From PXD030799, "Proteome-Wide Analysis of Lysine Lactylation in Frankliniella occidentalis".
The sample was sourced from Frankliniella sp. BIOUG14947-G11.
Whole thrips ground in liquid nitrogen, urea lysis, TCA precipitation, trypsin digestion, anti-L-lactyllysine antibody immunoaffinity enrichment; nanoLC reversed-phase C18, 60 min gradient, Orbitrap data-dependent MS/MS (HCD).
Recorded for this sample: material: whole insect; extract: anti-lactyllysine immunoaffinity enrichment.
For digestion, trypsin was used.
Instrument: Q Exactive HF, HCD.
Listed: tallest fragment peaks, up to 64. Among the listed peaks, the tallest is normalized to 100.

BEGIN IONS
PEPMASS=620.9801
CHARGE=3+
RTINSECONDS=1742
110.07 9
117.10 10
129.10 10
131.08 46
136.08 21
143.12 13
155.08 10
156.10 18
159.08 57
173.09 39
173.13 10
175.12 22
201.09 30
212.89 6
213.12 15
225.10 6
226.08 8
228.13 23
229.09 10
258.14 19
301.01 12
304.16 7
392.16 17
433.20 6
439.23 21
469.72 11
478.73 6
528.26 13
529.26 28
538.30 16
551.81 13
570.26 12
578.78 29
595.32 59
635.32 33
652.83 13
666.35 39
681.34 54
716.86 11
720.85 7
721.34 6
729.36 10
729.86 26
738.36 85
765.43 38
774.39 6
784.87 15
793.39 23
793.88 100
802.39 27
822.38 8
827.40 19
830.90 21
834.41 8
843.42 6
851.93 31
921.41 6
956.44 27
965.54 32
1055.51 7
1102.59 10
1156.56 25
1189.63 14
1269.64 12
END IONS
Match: SAVQNGDSHK(lac)VQVYTR (0.90)
Elemental formula: C78H125N25O28
Monoisotopic mass: 1859.9126 Da
Precursor mass error: +3.2 ppm
Intensity explained: 62%
Precursor neutral mass: 1859.918 Da
Assignments:
110.07 → H immonium
131.08 → a2
136.08 → Y immonium
159.08 → b2
175.12 → y1
225.10 → int SH
228.13 → int VQ
258.14 → b3
439.23 → y3
538.30 → y4
551.81 → y8++
595.32 → y9++
652.83 → y10++
666.35 → y5
681.34 → y11++
729.36 → y12-H2O++
729.86 → y12-NH3++
738.36 → y12++
765.43 → y6
784.87 → b14-NH3++
793.39 → b14++
793.88 → y13-NH3++
802.39 → y13++
843.42 → y14-NH3++
851.93 → y14++
965.54 → y7
1102.59 → y8
1189.63 → y9